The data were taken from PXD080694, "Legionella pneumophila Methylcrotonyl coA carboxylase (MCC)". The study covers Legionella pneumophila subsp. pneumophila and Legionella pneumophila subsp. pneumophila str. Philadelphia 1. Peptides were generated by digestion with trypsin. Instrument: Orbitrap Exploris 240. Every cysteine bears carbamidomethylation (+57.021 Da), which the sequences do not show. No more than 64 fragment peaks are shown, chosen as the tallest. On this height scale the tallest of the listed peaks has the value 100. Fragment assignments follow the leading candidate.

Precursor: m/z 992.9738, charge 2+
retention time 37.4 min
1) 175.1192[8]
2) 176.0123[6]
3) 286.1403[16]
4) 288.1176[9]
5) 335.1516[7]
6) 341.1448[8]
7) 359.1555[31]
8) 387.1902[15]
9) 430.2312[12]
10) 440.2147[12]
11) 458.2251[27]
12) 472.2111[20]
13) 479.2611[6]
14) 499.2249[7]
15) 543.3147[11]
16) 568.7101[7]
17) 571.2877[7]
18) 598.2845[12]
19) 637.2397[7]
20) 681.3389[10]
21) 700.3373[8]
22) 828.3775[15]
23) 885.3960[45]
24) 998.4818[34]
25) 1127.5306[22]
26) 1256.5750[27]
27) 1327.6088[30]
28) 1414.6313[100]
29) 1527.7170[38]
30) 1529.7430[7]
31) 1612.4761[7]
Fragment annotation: 175.1192 is y1+; 335.1516 is y2+; 472.2111 is y3+; 571.2877 is y4+; 828.3775 is y7+; 885.3960 is y8+; 998.4818 is y9+; 1127.5306 is y10+; 1256.5750 is y11+; 1327.6088 is y12+; 1414.6313 is y13+; 1527.7170 is y14+; 359.1555 is b4+; 458.2251 is b5+; 341.1448 is b4-H2O+; 440.2147 is b5-H2O+; 430.2312 is a5+; 286.1403 is internal-GEV; 288.1176 is internal-TGE; 387.1902 is internal-TGEV
Likeliest peptide: ATGEVISAEELGGAEVHCR
Conf.: 99%
Chemical formula: C81H133N25O31S
Theoretical neutral mass: 1983.9320 Da
Share of listed intensity explained: 85%
Bond coverage: 13 of 18
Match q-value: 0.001
Protein: Propionyl CoA carboxylase beta subunit (lpg1827, Q5ZUH1)
Organism: Legionella pneumophila
Observed mass: 1983.933 Da